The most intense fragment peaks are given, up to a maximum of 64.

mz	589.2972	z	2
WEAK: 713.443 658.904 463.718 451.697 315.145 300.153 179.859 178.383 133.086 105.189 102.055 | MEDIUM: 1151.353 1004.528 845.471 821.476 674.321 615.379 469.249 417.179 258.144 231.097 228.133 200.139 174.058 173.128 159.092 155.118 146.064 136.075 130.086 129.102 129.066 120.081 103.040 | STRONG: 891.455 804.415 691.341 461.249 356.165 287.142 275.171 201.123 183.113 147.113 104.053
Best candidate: [+42.0106]-MISITEWQK
Est. probability: 0.99
Modifications: acetylation on the N-terminus | Bonds covered: 6 of 8 | Species: Homo sapiens | Measured neutral mass: 1176.580 Da | Order taken from the database: S3-I4, T5-E6
Ions assigned: imm. E 102.055; imm. M 104.053; y1-18 129.102; y1-17 130.086; a1 146.064; y1 147.113; imm. W 159.092; int. IS-28 173.128; b1 174.058; int. IS-18 183.113; int. IS 201.123; int. TE 231.097; y2-17 258.144; y2 275.171; b2 287.142; int. WQ 315.145; b3-18 356.165; int. TEW 417.179; y3 461.249; b4-18 469.249; y5 691.341; y7 891.455

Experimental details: Species of origin: Homo sapiens. Recorded for this sample: method: Q Exactive, LC-MS/MS. Digestion protease: trypsin. Fragmentation type: HCD.